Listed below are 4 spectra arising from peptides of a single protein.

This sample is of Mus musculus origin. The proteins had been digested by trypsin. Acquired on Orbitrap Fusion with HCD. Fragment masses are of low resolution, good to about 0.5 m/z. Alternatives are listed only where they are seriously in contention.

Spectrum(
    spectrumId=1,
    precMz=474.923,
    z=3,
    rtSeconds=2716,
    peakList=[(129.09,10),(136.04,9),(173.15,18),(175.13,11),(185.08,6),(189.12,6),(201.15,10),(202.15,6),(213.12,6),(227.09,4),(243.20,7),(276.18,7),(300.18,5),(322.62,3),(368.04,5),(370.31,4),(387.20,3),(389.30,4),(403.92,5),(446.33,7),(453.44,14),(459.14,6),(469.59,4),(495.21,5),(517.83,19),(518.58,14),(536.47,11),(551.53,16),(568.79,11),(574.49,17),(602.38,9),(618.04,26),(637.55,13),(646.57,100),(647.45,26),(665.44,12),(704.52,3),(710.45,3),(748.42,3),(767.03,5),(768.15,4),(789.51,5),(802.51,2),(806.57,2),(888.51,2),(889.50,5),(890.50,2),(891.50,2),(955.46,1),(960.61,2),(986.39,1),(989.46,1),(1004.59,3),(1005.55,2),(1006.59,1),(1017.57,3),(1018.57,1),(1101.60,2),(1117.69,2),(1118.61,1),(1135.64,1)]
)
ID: MGSIEVLQSFRR
Reliability: 99%
Fragment assignments: 175.13 y1, 189.12 b2, 276.18 b3, 300.18 b6-H2O++, 389.30 b4, 403.92 y6++, 453.44 y7++, 517.83 y8++, 574.49 y9++, 618.04 y10++, 637.55 y11-H2O++, 646.57 y11++, 789.51 y6-NH3, 806.57 y6, 888.51 y7-NH3, 1017.57 y8-NH3, 1018.57 y8-NH3 iso1

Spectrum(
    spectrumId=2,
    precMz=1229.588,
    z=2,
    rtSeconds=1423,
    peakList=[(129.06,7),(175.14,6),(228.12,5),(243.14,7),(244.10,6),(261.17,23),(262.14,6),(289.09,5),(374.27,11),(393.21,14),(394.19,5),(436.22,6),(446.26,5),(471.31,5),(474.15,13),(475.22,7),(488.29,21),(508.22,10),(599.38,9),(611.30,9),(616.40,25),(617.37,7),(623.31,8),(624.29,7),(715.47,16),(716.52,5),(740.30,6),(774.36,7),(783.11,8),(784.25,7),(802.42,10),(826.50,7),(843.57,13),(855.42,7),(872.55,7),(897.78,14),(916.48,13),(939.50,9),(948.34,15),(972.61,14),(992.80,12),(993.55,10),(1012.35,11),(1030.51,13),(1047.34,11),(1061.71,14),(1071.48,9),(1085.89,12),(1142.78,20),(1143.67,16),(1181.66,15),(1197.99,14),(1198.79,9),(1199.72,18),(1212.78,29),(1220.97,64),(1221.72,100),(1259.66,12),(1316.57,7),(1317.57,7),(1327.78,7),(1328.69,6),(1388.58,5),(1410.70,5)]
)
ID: SSNFQTHNNTQGGLEQVQNINK
Reliability: 99%
Fragment assignments: 175.14 b2, 243.14 y2-H2O, 261.17 a3 or y2, 289.09 b3, 374.27 y3, 436.22 b4, 471.31 y4-NH3, 488.29 y4, 599.38 y5-NH3, 616.40 y5, 617.37 y5 iso1, 715.47 y6, 716.52 y6 iso1, 774.36 a7, 802.42 b7, 826.50 y7-NH3, 843.57 y7, 872.55 b16++, 897.78 y16++, 916.48 b8, 948.34 y17++, 972.61 y8, 1030.51 b9, 1142.78 y10 or y20++, 1181.66 y11-H2O, 1199.72 y11, 1220.97 precursor-H2O++, 1259.66 b11, 1316.57 b12, 1317.57 b12 iso1, 1327.78 y12, 1328.69 y12 iso1

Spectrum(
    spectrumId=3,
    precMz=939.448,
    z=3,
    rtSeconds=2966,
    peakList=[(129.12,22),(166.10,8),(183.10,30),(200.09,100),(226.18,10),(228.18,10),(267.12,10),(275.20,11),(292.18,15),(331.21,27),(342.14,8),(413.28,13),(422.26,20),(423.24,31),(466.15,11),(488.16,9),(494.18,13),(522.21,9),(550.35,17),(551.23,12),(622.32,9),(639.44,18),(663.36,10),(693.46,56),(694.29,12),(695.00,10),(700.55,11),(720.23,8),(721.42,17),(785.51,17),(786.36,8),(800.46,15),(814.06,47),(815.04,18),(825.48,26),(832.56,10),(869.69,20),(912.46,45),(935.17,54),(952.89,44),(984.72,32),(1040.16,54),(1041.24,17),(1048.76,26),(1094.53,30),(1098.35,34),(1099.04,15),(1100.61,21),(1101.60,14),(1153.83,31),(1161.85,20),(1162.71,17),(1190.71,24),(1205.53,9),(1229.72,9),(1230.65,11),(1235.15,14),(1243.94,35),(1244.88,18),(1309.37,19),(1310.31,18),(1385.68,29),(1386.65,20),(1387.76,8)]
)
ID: AQMYQVQVNQGPSPGMGDQHLQFQK
Reliability: 99%
Fragment assignments: 129.12 y1-H2O, 166.10 b3++, 183.10 b2-NH3, 200.09 b2, 275.20 y2, 331.21 b3, 422.26 y3, 494.18 b4, 550.35 y4, 622.32 b5, 663.36 y5, 693.46 y12++, 721.42 b6, 785.51 y14++, 800.46 y6, 814.06 y15++, 935.17 y17++, 984.72 y18++, 1048.76 y19++, 1098.35 y20++, 1100.61 y9, 1101.60 y9 iso1, 1190.71 b10, 1230.65 b11-NH3, 1243.94 y22++, 1309.37 y23++, 1385.68 y12, 1386.65 y12 iso1

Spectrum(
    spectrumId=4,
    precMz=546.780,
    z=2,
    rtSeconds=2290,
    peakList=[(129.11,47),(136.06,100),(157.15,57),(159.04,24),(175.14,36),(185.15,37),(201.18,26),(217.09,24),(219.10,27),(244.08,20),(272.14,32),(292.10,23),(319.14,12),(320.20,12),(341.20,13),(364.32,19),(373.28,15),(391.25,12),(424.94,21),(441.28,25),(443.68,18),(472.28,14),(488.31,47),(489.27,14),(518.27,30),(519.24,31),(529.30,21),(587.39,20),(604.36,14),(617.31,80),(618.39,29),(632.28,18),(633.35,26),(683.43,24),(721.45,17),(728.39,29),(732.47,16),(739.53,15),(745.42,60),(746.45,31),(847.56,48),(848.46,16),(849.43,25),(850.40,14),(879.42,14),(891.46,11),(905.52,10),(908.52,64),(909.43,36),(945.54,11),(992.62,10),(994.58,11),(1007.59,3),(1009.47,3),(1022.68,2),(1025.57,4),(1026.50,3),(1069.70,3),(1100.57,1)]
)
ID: ALYQECIPR
Reliability: 99%
Fragment assignments: 136.06 imm Y, 157.15 a2 or y1-H2O, 175.14 y1, 185.15 b2, 272.14 y2, 373.28 y6++, 488.31 y4, 489.27 y4 iso1, 587.39 b5-H2O, 617.31 y5, 618.39 y5 iso1, 728.39 y6-NH3, 745.42 y6, 746.45 y6 iso1, 891.46 y7-NH3, 908.52 y7, 909.43 y7 iso1

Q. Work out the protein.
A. Methylcytosine dioxygenase TET2 (Tet2, Q4JK59).